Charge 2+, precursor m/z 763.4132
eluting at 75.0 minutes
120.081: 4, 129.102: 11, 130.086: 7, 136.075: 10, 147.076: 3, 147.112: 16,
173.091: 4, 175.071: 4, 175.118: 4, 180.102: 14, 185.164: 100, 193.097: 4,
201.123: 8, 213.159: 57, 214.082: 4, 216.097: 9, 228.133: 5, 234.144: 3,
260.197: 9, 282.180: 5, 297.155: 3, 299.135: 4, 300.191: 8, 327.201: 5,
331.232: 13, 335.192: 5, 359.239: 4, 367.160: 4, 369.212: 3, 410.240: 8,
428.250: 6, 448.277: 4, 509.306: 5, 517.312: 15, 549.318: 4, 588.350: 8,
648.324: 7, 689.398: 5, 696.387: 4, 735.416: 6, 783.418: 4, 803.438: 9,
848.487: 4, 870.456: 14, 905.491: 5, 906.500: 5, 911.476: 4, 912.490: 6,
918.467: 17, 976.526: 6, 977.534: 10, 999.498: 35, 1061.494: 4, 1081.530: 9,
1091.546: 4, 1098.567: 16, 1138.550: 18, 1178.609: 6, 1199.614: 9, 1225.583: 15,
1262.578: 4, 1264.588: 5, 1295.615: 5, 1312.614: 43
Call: VLNTVESSFTLTSK - 90%
Molecular formula: C67H112N16O24; Theoretical neutral mass: 1524.8035 Da; Bonds covered: 12 of 13; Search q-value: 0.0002; Order not shown by the fragments: V1-L2
Assignments:
F immonium 120.081
y1-H2O 129.102
y1-NH3 130.086
internal-SS-CO 147.076
y1 147.112
internal-SS 175.071
a2 185.164
internal-TV 201.123
b2 213.159
internal-NT 216.097
internal-LN 228.133
y2 234.144
b3 327.201
y3 335.192
b4-H2O 410.240
b4 428.250
y4 448.277
b5-H2O 509.306
y5 549.318
y12-H2O 2+ 648.324
y6 696.387
y7 783.418
y8 870.456
y9 999.498
y10-NH3 1081.530
y10 1098.567
y11 1199.614
Another precursor seems to contribute: VLSSGYDNTAWALK, 2+, precursor 762.89. Ions: y2 260.197, b3 300.191, y3 331.232, y4 517.312, y5 588.350, y6 689.398, y7 803.438, y8 918.467, y10 1138.550, y11 1225.583, y12 1312.614

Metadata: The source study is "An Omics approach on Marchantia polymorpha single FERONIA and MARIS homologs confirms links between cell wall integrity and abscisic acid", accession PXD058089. Sample origin: Marchantia polymorpha. The sample: run type: fraction series; material: thallus with rhizoids; pooled conditions: Tak-1, Tak-2, Mpfer-1, Mpmri-1; extract: strong cation exchange fractionation; fraction: SCX fraction 6. Protein digestion was performed with trypsin. Instrument and fragmentation method: Q Exactive Plus, HCD.